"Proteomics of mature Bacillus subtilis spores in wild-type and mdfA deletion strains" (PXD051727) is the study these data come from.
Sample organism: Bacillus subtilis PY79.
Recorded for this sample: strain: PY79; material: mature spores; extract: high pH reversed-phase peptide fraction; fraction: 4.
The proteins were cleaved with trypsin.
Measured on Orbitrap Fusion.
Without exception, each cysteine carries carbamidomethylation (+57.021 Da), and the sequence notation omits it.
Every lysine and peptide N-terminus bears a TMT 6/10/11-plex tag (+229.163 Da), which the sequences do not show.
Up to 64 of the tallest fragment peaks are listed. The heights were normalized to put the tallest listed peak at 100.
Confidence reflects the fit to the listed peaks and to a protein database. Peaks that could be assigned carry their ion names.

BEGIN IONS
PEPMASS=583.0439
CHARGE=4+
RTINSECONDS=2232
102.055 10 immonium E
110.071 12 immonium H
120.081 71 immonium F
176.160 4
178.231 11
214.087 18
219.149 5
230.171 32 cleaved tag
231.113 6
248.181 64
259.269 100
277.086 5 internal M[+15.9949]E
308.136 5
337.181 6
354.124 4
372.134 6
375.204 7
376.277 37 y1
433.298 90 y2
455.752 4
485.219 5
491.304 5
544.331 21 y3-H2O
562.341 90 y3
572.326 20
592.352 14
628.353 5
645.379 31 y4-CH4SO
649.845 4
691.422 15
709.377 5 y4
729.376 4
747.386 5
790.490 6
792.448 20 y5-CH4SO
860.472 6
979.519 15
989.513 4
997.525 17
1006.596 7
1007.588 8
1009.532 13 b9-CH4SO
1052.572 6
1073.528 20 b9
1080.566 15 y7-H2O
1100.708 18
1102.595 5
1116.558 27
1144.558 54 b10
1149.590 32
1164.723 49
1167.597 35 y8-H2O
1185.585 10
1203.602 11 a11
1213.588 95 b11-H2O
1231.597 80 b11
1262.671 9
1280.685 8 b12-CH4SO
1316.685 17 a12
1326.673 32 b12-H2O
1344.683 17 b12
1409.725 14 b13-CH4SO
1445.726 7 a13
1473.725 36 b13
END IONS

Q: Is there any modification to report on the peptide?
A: Yes, the following: oxidation on M1 and oxidation on M15.

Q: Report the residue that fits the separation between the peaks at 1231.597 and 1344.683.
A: The gap comes to 113.086. The residue that fits is leucine or isoleucine (L/I), residue mass 113.084.

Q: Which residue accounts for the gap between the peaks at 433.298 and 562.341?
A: Delta = 129.043; match: glutamate (E) (residue mass 129.043).

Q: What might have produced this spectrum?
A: M[+15.9949]SHISTGGGASLEFM[+15.9949]EGK
Probability: 0.98

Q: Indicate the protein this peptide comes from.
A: Phosphoglycerate kinase (pgk, P40924), residues 366 to 383.

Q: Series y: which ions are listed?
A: y1, y2, y3 and y4.

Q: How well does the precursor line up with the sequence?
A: Computed m/z 583.0447, giving -1.3 ppm error.

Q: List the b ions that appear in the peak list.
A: b9, b10, b11, b12 and b13.